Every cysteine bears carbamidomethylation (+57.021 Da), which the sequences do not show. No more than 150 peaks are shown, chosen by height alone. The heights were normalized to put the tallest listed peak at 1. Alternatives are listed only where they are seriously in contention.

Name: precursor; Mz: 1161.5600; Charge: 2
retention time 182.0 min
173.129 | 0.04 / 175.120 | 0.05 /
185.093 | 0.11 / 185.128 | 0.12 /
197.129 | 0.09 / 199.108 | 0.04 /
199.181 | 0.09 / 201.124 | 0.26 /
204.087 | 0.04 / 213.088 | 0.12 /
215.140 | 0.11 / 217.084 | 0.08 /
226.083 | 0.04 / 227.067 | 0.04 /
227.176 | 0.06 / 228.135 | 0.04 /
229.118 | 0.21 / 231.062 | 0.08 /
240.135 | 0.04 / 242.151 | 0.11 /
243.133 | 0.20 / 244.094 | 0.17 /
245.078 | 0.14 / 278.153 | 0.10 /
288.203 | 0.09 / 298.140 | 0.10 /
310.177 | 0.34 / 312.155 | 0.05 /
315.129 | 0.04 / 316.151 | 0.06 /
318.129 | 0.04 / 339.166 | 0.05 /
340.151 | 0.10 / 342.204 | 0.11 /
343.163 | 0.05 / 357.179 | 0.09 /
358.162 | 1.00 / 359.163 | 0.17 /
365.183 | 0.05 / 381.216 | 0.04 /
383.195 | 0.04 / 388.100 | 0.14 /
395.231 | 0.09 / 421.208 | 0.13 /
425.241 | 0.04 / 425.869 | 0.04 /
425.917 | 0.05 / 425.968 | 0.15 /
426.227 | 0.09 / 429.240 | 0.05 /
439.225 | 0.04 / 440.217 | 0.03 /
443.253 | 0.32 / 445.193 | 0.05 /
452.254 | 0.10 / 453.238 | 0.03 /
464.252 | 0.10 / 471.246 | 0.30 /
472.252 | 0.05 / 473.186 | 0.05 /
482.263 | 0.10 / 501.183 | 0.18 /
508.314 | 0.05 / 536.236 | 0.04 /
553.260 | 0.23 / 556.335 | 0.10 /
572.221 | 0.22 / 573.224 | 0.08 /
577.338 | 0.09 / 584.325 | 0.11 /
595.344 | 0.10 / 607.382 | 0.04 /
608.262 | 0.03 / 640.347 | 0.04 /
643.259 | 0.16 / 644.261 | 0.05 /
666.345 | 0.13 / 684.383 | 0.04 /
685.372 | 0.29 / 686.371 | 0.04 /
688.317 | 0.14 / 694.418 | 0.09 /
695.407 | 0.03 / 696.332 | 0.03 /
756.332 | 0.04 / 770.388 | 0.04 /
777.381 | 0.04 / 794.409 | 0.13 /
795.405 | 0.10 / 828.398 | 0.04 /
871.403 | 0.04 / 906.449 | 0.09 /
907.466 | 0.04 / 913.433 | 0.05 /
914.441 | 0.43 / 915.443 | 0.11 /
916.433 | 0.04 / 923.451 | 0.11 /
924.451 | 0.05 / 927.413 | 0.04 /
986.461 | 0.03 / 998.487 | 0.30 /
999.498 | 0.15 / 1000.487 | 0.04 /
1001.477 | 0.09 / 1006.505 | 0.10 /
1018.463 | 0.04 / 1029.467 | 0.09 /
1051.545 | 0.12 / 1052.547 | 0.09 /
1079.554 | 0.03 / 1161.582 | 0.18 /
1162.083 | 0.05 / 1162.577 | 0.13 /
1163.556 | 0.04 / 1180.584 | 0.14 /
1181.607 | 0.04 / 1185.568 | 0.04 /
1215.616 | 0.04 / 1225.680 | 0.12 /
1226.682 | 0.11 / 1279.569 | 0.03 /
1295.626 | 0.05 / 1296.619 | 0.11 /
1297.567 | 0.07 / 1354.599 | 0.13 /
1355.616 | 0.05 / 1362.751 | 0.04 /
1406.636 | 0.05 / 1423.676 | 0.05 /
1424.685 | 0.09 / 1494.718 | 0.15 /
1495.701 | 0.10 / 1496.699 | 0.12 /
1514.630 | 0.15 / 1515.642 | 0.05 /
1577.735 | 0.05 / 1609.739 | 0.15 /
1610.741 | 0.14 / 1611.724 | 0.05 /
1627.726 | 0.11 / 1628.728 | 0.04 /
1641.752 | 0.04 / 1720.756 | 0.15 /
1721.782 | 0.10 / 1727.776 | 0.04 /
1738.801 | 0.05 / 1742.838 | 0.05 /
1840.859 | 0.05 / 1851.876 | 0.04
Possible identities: {"LEDLLQDAQDEKEQLNEYK with an M+1 precursor": "80%", "LEDLLQ(deam)DAQDEKEQLNEYK": "10%"}
Species: Homo sapiens
Peaks accounted for for the first candidate: 310.177 is y2, 439.225 is y3, 553.260 is y4, 666.345 is y5, 794.409 is y6, 923.451 is y7, 1051.545 is y8, 1180.584 is y9, 1295.626 is y10, 1423.676 is y11, 1494.718 is y12, 1609.739 is y13, 243.133 is b2, 358.162 is b3, 471.246 is b4, 584.325 is b5, 828.398 is b14^2, 421.208 is y3-H2O, 536.236 is y4-NH3, 777.381 is y6-NH3, 1163.556 is y9-NH3, 1406.636 is y11-NH3, 1720.756 is y14-NH3, 340.151 is b3-H2O, 453.238 is b4-H2O, 215.140 is a2, 443.253 is a4, 556.335 is a5, 315.129 is internal-QDA, 342.204 is internal-DLL, 357.179 is internal-LQD, 359.163 is b3 iso1, 472.252 is b4 iso1, 795.405 is y6 iso1, 924.451 is y7 iso1, 1052.547 is y8 iso1, 1296.619 is y10 iso1, 1424.685 is y11 iso1, 1610.741 is y13 iso1

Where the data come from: Source species: Homo sapiens. Sample details: material: eutopic endometrial stromal cells; clinical group: control (no endometriosis); method: SILAC spike-in standard, Q Exactive LC-MS/MS. The digesting enzyme was trypsin. Which fragmentation method? HCD.